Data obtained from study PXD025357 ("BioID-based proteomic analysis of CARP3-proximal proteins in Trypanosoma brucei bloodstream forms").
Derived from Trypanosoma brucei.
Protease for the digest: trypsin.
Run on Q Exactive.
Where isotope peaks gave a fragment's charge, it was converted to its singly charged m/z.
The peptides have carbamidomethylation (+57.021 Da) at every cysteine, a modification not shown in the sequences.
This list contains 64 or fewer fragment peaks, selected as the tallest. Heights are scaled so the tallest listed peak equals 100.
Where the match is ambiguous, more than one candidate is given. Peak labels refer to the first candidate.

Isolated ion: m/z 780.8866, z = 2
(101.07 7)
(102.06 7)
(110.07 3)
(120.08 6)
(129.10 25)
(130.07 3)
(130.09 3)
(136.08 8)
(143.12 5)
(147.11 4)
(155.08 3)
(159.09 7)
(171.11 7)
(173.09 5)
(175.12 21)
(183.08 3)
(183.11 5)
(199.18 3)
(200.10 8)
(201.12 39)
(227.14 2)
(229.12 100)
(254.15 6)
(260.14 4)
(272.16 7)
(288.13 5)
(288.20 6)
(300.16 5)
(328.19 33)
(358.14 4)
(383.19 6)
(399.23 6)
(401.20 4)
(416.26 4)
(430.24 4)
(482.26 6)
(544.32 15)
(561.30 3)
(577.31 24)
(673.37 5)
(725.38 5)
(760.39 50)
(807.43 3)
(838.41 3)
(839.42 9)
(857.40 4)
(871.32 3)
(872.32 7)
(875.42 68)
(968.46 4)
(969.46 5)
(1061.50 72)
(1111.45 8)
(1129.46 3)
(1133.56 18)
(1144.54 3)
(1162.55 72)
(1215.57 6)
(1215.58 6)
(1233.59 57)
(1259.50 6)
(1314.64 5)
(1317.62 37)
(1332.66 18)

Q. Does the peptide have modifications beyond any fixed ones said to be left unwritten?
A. No modifications to list.

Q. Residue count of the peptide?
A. The peptide is 13 residues long.

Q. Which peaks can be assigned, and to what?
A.
| m/z | ion |
|---|---|
| 101.07 | immonium Q |
| 102.06 | immonium E |
| 143.12 | internal VA-CO |
| 155.08 | internal AT-H2O |
| 159.09 | immonium W |
| 171.11 | internal VA |
| 173.09 | internal AT |
| 175.12 | y1 |
| 201.12 | a2 |
| 229.12 | b2 |
| 254.15 | internal VAT-H2O |
| 260.14 | internal TW-CO |
| 272.16 | internal VAT |
| 288.13 | internal TW |
| 288.20 | y2 |
| 300.16 | internal EVA |
| 328.19 | b3 |
| 399.23 | b4 |
| 401.20 | internal EVAT |
| 416.26 | y3 |
| 482.26 | b5-H2O |
| 544.32 | y4 |
| 760.39 | y6 |
| 875.42 | y7 |
| 1061.50 | y8 |
| 1144.54 | y9-H2O |
| 1162.55 | y9 |
| 1215.58 | y10-H2O |
| 1233.59 | y10 |
| 1314.64 | y11-H2O |
| 1332.66 | y11 |

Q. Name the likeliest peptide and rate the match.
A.
1. VEVATWDSEQQLR | 0.99